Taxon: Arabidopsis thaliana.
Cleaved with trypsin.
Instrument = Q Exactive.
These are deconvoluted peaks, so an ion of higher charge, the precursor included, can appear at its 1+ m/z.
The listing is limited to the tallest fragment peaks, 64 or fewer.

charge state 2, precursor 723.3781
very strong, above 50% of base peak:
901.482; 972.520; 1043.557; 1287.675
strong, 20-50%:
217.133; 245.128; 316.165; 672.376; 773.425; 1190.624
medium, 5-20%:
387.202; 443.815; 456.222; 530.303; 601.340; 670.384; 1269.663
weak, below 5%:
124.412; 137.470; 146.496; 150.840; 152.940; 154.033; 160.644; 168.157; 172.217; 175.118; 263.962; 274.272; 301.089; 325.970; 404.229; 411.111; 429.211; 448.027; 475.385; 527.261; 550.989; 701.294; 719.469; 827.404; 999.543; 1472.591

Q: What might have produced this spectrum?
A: GTPFAAQTAAGNAIR [very high]

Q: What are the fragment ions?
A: 175.118 = y(1); 217.133 = internal PF-CO; 245.128 = internal PF; 316.165 = internal PFA; 387.202 = internal PFAA; 456.222 = b(5)-H2O; 527.261 = b(6)-H2O; 530.303 = y(5); 601.340 = y(6); 672.376 = y(7); 773.425 = y(8); 827.404 = b(9)-H2O; 901.482 = y(9); 972.520 = y(10); 1043.557 = y(11); 1190.624 = y(12); 1269.663 = y(13)-H2O; 1287.675 = y(13)

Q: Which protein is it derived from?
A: Small ribosomal subunit protein uS11c (rps11, P56802), residues 67 to 81.

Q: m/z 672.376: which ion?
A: m/z 672.376 is due to y(7), that is, the last 7 residues (AAGNAIR), charge 1+.

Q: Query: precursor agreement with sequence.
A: Referenced to the computed m/z of 723.3784, the error is -0.4 ppm.